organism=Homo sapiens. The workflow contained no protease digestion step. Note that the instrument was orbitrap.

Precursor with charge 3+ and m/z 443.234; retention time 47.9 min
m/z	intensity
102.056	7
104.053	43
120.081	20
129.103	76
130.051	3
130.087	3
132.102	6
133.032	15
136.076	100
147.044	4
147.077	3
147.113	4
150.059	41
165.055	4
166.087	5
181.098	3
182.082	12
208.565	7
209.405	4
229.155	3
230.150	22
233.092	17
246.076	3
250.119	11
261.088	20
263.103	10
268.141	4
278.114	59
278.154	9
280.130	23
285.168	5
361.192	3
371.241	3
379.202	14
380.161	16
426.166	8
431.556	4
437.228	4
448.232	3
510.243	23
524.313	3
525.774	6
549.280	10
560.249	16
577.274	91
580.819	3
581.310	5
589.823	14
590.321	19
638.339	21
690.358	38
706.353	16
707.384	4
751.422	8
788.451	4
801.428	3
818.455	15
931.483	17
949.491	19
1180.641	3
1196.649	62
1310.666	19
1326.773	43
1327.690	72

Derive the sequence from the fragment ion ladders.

From precursor m/z 443.234 and charge 3+, the neutral mass comes to 1326.680 Da.

The y series goes from the C-terminus, and its starting value is water plus a proton (19.018):
y1 150.059: +131.041 = M
y2 278.154: +128.095 = K
y3 379.202: +101.048 = T
y4 510.243: +131.041 = M
y5 638.339: +128.096 = K
y6 751.422: +113.083 = L/I
What is left from the last y ion to MH+: 576.27 = unidentified residues

b series, read from the N-terminus, starting from a proton (1.007):
b2 285.168: +284.161 = a gap that may be Q + R (this step gives no order)
b3 448.232: +163.064 = Y
b4 577.274: +129.042 = E
b5 690.358: +113.084 = L/I
b6 818.455: +128.097 = K
b7 949.491: +131.036 = M
From the final b ion to the full peptide (MH+, water subtracted): 360.19 = unidentified residues

What the steps support is {284.161}YELKMTKM; they leave the rest open. L = Leu or Ile.

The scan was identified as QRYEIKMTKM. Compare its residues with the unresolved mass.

QR weighs 284.160, for the gap of 284.161.
Peptide mass: 1326.679 Da (calculated).

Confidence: very high
Peak assignments:
- Imm-E, 102.056
- Imm-M, 104.053
- Imm-Y, 136.076
- y1, 150.059
- y3-H2O 2+, 181.098
- internal TK, 230.150
- b2-NH3, 268.141
- y2, 278.154
- b2, 285.168
- y3-H2O, 361.192
- y3, 379.202
- precursor-H2O 3+, 437.228
- b3, 448.232
- y4, 510.243
- b8 2+, 525.774
- a4, 549.280
- b4-NH3, 560.249
- b4, 577.274
- b9-H2O 2+, 580.819
- b9-NH3 2+, 581.310
- b9 2+, 589.823
- b9 2+ M+1, 590.321
- y5, 638.339
- b5, 690.358
- y6, 751.422
- b6-NH3, 801.428
- b6, 818.455
- b7-H2O, 931.483
- b7, 949.491
- precursor, 1327.690